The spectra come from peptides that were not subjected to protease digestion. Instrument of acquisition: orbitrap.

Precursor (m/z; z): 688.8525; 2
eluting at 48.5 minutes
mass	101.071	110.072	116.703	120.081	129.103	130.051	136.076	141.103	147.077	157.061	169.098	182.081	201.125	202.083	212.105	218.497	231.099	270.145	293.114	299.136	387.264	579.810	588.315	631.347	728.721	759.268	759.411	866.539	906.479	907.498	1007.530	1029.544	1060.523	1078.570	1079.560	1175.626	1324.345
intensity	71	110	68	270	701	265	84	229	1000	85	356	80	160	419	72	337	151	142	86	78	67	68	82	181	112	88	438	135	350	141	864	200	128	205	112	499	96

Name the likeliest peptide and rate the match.
1) SNPATFQRSAGLQ, 99%

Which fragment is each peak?
mz,ion
147.08,y1 +Q
631.35,y6
759.41,y7 +Q
906.48,y8 +F
1007.53,y9 +T
1078.57,y10 +A
1175.63,y11 +P
588.32,y11++
202.08,b2 +SN
299.14,b3 +P
1060.52,b10
130.05,y1-NH3
141.10,int(PA-CO)
169.10,int(PA)
212.11,int(NP)
270.15,int(PAT)
101.07,Q immonium
120.08,F immonium

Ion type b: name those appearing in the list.
b2, b3 and b10.

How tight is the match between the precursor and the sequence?
Calculated m/z 688.8495 implies an error of +4.4 ppm.